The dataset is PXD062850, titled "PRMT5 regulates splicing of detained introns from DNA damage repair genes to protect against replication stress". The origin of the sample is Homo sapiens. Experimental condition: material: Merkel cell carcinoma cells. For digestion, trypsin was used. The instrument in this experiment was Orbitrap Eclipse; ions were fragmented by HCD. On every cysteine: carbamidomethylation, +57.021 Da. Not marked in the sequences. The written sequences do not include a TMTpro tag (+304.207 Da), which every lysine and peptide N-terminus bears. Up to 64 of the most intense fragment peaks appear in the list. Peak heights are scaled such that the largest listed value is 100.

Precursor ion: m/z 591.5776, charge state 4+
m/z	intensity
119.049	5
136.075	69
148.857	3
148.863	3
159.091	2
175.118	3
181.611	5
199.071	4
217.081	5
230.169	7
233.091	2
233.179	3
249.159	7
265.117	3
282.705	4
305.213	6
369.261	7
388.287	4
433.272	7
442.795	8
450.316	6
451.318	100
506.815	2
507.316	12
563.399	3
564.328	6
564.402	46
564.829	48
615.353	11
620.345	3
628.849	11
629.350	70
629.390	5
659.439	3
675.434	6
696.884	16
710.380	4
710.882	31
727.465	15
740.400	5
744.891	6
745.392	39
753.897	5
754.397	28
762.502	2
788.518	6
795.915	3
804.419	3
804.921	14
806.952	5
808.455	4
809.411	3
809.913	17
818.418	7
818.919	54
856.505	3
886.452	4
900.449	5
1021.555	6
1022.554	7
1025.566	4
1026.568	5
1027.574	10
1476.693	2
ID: KFEDEYSEYLK
Estimated confidence: 99%
PTMs: only the fixed ones; Error: -2.8 ppm; Bonds covered: 10 of 10; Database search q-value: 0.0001; Protein match: Peptidyl-prolyl cis-trans isomerase-like 3 (PPIL3, Q9H2H8); Residues: 70-80; Observed mass: 2362.281 Da; Order taken from the database: none
Interpreted peaks:
y(1) 451.318
y(2) 564.402
y(2)^2+ 282.705
y(3) 727.465
y(4) 856.505
b(1)^2+ 369.261
b(2)^2+ 442.795
b(3)^2+ 507.316
b(4)^2+ 564.829
b(5)^2+ 629.350
b(6)^2+ 710.882
b(7)^2+ 754.397
b(8)^2+ 818.919
b(9)^2+ 900.449
b(5)-H2O^2+ 620.345
b(7)-H2O^2+ 745.392
b(8)-H2O^2+ 809.913
SE-H2O internal 199.071
SE internal 217.081
Imm-Y 136.075
cleaved tag 305.213